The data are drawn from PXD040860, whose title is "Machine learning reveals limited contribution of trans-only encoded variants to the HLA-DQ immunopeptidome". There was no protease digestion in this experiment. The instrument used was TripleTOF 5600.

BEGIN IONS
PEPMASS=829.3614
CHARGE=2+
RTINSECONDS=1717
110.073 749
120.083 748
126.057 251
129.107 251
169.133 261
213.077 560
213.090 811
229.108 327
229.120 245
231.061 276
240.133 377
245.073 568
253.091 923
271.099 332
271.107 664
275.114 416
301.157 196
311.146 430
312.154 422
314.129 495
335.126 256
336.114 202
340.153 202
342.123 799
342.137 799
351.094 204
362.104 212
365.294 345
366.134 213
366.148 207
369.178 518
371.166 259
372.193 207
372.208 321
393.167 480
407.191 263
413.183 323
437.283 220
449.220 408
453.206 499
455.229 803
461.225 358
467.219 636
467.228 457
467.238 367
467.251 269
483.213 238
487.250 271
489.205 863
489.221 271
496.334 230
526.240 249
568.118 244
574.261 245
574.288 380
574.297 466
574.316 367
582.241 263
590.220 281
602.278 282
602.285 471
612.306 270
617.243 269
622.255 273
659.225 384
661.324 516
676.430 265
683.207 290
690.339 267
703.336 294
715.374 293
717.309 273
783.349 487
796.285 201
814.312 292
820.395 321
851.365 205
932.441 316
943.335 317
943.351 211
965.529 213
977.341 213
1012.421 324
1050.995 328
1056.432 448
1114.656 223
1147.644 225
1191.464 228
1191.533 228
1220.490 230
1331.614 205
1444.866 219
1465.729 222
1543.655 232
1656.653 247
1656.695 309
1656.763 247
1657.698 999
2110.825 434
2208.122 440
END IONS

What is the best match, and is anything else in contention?
LPDEFIECEDPVDH
Conf.: 98%

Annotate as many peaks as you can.
ion	m/z
Imm-H	110.073
Imm-F	120.083
y2-H2O	253.091
y2	271.107
y4-H2O	449.220
b4	455.229
y4	467.228
a5	574.288
y5	582.241
b5	602.285
b6	715.374
y7-H2O	796.285
y7	814.312
y8	943.351
y9	1056.432
b10	1191.464
prec	1657.698

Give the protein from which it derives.
TM2 domain-containing protein 2 (TM2D2, Q9BX73), residues 76 to 89.

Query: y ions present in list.
y2, y4, y5, y7, y8 and y9.

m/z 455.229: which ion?
The peak at m/z 455.229 belongs to b4, i.e. the first 4 residues (LPDE), charge 1+.

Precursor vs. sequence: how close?
That is an error of +6.3 ppm, since the calculated m/z is 829.3562.